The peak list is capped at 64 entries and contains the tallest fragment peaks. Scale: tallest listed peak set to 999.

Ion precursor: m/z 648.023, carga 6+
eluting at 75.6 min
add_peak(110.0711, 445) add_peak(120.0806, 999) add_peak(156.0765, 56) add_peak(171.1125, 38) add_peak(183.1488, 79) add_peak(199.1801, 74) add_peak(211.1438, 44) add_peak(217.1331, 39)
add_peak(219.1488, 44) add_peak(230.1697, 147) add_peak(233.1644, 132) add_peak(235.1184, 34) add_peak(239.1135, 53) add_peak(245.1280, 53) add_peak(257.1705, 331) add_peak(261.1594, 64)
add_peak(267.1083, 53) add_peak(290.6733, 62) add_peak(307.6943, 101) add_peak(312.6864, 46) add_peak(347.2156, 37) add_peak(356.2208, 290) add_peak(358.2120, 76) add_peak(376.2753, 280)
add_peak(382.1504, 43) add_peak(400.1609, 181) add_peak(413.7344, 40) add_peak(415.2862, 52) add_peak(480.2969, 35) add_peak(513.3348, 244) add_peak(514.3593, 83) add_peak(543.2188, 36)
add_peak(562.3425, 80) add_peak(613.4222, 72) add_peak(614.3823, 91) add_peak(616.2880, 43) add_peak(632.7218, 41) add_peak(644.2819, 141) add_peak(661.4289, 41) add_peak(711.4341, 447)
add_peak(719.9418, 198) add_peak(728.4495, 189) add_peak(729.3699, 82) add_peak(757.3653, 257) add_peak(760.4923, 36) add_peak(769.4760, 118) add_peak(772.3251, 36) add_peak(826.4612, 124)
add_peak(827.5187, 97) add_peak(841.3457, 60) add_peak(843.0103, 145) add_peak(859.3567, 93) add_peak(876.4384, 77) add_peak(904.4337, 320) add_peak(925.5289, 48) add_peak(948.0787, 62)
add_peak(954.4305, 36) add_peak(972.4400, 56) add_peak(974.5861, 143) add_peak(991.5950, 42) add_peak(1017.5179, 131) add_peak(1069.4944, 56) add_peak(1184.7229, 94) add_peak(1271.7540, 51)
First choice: FDHPFLFIIFEEHTQSPIFVGK(+229.16)VVDPTHK(+229.16)
P(correct): 0.50
Not ruled out: FDHPFLFIIFEEHTQSPLFVGK(+229.16)VVDPTHK(+229.16) - 0.50
These differ only by I and L, which have the same mass.
Fragment annotation (best match): 120.08 -> imm. F, 711.43 -> y4, 110.07 -> imm. H, 257.17 -> y2²⁺, 904.43 -> b7, 356.22 -> y4²⁺, 376.28 -> y1, 757.37 -> b6, 513.33 -> y2, 719.94 -> y9²⁺, 400.16 -> b3, 230.17 -> tag ion, 843.01 -> y11²⁺, 644.28 -> b5, 233.16 -> int FL-CO, 1017.52 -> b8, 826.46 -> y5, 769.48 -> y10²⁺, 307.69 -> y3²⁺, 614.38 -> y3, 729.37 -> a6, 562.34 -> y11³⁺, 183.15 -> int PI-CO, 876.44 -> a7, 358.21 -> int PFL, 613.42 -> int VGK(+229.16)V, 261.16 -> int FL, 948.08 -> y13²⁺, 267.11 -> int EH, 245.13 -> int PF, 239.11 -> int HT, 415.29 -> int GK(+229.16), 925.53 -> y6, 211.14 -> int PI, 616.29 -> a5, 382.15 -> b3-H2O, 991.60 -> y14²⁺, 413.73 -> y5²⁺, 217.13 -> int PF-CO, 347.22 -> y4-H2O²⁺, 543.22 -> int FEEH, 480.30 -> y9³⁺, 235.12 -> int HP

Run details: Species sampled: Mus musculus. Sample details: strain: C57BL/6N; sex: male and female mixed in TMT set. Cleaved with trypsin. The spectra come from Orbitrap Exploris 240, and fragmentation was by HCD.